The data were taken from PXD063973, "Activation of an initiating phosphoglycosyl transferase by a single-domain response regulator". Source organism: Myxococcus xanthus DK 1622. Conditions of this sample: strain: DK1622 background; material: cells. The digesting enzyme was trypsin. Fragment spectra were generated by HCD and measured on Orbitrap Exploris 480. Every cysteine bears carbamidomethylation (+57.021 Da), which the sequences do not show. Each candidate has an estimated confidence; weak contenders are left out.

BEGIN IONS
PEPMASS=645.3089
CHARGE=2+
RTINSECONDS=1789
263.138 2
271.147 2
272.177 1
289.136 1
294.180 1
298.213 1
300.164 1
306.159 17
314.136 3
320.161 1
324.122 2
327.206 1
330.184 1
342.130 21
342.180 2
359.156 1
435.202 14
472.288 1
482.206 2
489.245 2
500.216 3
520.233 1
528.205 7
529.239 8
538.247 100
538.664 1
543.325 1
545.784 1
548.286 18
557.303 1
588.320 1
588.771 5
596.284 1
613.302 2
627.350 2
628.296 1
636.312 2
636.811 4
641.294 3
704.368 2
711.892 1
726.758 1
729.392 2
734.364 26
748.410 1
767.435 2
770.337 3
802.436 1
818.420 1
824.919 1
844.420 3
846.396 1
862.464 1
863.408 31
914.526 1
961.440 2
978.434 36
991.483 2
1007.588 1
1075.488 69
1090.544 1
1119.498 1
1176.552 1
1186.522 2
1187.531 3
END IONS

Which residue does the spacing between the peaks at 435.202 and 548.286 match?
The difference is 113.084, which corresponds to leucine or isoleucine (L/I), residue mass 113.084.

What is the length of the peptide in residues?
Number of residues: 10.

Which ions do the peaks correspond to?
289.136: y(2)-NH3, 294.180: b(3)-H2O, 306.159: y(2), 314.136: int TPD, 324.122: int PDE-H2O, 342.130: int PDE, 435.202: y(3), 528.205: int PDEW, 529.239: y(8)-H2O^2, 538.247: y(8)^2, 548.286: y(4), 588.771: y(9)^2, 636.312: precursor-H2O^2, 641.294: int PDEWL, 734.364: y(5), 770.337: int PDEWLE, 863.408: y(6), 978.434: y(7), 1075.488: y(8)

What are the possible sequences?
LTPDEWLEMR
Reliability: good

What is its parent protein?
Response regulator (MXAN_4232, Q1D4L6), residues 233 to 242.